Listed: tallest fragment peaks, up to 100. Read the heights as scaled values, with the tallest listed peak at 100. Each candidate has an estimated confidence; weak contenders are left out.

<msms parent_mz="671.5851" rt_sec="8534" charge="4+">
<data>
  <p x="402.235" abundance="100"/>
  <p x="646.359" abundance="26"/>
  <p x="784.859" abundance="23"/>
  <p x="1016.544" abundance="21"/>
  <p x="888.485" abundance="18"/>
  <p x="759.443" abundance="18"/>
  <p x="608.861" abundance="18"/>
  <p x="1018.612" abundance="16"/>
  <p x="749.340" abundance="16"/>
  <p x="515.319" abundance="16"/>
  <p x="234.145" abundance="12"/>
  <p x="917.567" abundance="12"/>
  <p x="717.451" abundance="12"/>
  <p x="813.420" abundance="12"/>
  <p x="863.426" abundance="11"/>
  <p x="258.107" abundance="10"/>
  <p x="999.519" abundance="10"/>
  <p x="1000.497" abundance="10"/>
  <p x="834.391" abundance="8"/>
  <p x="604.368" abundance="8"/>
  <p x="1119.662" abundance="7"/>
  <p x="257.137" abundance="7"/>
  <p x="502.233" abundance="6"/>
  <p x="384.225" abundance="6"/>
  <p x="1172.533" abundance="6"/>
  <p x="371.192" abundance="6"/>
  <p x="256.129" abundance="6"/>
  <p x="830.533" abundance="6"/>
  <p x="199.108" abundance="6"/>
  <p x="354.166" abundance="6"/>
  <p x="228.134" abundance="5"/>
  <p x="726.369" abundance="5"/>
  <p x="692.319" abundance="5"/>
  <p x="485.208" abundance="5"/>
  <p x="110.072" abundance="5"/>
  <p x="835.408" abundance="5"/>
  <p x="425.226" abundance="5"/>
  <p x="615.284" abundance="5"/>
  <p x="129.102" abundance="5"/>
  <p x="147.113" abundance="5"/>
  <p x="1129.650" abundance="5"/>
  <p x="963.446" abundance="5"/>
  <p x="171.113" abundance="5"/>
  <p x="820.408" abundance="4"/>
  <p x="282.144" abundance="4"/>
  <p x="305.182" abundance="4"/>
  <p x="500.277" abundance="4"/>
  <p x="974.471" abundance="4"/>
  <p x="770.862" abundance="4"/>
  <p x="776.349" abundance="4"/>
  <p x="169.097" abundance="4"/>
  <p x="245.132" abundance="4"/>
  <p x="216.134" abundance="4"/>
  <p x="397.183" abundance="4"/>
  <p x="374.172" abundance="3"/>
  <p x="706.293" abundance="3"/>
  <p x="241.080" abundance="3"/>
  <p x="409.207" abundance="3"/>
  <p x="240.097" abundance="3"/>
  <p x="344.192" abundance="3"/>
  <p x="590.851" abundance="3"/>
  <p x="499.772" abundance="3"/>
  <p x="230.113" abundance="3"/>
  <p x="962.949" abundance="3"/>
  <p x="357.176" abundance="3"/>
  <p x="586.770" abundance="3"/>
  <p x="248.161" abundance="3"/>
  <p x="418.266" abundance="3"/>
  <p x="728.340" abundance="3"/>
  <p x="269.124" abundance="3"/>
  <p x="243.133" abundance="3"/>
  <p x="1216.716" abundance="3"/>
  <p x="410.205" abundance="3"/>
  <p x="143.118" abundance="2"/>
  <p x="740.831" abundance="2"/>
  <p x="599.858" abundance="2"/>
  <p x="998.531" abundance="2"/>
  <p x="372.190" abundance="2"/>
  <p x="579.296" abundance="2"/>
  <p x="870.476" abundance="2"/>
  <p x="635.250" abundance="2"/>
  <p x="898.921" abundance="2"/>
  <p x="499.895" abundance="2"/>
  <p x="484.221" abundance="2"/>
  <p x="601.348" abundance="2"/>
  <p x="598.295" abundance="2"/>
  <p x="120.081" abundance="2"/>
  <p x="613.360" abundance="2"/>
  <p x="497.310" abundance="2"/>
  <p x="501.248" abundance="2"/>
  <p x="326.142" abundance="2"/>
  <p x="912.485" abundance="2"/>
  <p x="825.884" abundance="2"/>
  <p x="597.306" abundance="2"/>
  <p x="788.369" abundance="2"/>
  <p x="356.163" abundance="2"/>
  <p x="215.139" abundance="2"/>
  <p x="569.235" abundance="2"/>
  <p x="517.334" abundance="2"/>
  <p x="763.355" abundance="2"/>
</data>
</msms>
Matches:
#1 [+43.0058]-GRPAPGFHHGDGPGNAVQEIMIPASK	0.99
Modified residues: carbamylation on the N-terminus
Precursor mass error: +1.0 ppm
Intensity explained: 68%
Cleavages seen: 19 of 25
Protein: Far upstream element-binding protein 1 (FUBP1, Q96AE4)
Protein's organism: Homo sapiens
Stretches of unproven order: G1-R2, P3-A4, P5-G6, H9-D11, P13-G14
Peaks accounted for:
| m/z | ion |
|---|---|
| 110.07 | immonium H |
| 120.08 | immonium F |
| 129.10 | y1-H2O+ |
| 143.12 | int AV-CO |
| 147.11 | y1+ |
| 169.10 | int PA |
| 171.11 | int AV |
| 215.14 | int EI-CO |
| 216.13 | y2-H2O+ |
| 228.13 | int VQ |
| 230.11 | int QE-CO |
| 234.15 | y2+ |
| 240.10 | int QE-H2O |
| 243.13 | int EI |
| 245.13 | int IM |
| 256.13 | int PAS |
| 257.14 | b2+ |
| 258.11 | int QE |
| 269.12 | int PGN |
| 305.18 | y3+ |
| 356.16 | int EIM-H2O |
| 357.18 | int VQE |
| 371.19 | int QEI |
| 374.17 | int EIM |
| 384.23 | y4-H2O+ |
| 402.24 | y4+ |
| 425.23 | b4+ |
| 497.31 | y5-H2O+ |
| 499.77 | y9-H2O++ |
| 499.90 | b15+++ |
| 502.23 | int QEIM |
| 515.32 | y5+ |
| 579.30 | b6+ |
| 586.77 | b11++ |
| 615.28 | b12++ |
| 646.36 | y6+ |
| 692.32 | b14++ |
| 726.37 | b7+ |
| 740.83 | b15-NH3++ |
| 749.34 | b15++ |
| 759.44 | y7+ |
| 776.35 | b16-NH3++ |
| 784.86 | b16++ |
| 825.88 | b17-NH3++ |
| 834.39 | b17++ |
| 863.43 | b8+ |
| 870.48 | y8-H2O+ |
| 888.49 | y8+ |
| 962.95 | b19++ |
| 963.45 | b19++ 13C |
| 998.53 | y9-H2O+ |
| 999.52 | y9-NH3+ |
| 1016.54 | y9+ |
| 1172.53 | b11+ |

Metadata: Sample from Homo sapiens. Sample details: strain: HEK293T; material: cells; method: Q Exactive, data-dependent MS/MS. Enzyme: trypsin. Fragmentation by HCD.